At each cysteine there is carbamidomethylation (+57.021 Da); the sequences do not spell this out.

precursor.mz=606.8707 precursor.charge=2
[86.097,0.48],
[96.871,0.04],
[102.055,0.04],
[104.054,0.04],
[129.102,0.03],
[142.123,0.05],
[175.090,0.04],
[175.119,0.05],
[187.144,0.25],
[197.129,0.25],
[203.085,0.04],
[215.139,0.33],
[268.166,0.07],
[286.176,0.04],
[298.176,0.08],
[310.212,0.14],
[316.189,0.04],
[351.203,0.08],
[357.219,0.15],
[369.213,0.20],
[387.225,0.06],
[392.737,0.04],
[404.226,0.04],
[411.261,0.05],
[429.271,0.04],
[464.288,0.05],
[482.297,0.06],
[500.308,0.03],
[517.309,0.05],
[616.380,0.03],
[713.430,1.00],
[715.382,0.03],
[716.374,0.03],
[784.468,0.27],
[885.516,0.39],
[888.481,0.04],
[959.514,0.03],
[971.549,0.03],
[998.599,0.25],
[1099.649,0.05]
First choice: ITLTAPVLSAAR (0.99)
Mods: none | Mass error: +2.5 ppm | Share of listed intensity explained: 89% | Cleavages seen: 9 of 11 | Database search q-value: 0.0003 | Residues the ladder does not order: S9-A11
Matched peaks: 86.097 imm. L/I; 175.119 y1; 187.144 a2; 197.129 b2-H2O; 215.139 b2; 268.166 internal APV; 286.176 internal LTA; 298.176 internal TLT-H2O; 310.212 b3-H2O; 316.189 internal TLT; 357.219 y7++; 369.213 internal TAPV; 387.225 internal TLTA; 392.737 y8++; 404.226 y4; 411.261 b4-H2O; 429.271 b4; 482.297 b5-H2O; 500.308 b5; 517.309 y5; 616.380 y6; 713.430 y7; 784.468 y8; 885.516 y9; 998.599 y10; 1099.649 y11

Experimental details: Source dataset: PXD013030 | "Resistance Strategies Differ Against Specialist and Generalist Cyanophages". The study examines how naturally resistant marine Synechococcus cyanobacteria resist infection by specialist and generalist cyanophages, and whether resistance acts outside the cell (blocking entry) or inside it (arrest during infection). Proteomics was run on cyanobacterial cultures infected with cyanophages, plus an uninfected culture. Sample details: organism: Synechococcus; treatment: cyanophage infection. The sample was digested using trypsin. Instrument = Q Exactive; fragmentation = HCD.